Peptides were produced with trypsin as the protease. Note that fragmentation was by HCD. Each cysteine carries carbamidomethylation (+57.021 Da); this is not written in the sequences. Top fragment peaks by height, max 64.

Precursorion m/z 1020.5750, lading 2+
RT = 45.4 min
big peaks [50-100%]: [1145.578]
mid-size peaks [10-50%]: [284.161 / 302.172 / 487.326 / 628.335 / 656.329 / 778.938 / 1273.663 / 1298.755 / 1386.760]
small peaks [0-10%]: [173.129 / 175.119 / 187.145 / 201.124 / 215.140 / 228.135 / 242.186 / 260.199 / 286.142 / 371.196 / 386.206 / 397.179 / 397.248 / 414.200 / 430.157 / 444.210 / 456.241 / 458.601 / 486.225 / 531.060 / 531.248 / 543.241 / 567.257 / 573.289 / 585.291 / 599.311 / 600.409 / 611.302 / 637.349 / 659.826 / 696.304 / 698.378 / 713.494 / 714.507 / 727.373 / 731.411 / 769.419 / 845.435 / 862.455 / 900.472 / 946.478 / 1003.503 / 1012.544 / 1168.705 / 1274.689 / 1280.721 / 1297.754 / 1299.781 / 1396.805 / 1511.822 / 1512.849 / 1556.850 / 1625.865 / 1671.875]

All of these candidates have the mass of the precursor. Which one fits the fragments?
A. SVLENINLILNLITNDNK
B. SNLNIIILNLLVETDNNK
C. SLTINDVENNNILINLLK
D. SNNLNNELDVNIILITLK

C (SLTINDVENNNILINLLK).

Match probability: 99%
Assigned peaks:
a2	173.129
b2	201.124
y2-H2O	242.186
y2	260.199
b3-H2O	284.161
b3	302.172
b4-H2O	397.248
int. TIND	444.210
y4	487.326
y5	600.409
y6	713.494
y10	1168.705
y11-NH3	1280.721
y11	1297.754
y11+i	1298.755
y12	1396.805
y13	1511.822
y14	1625.865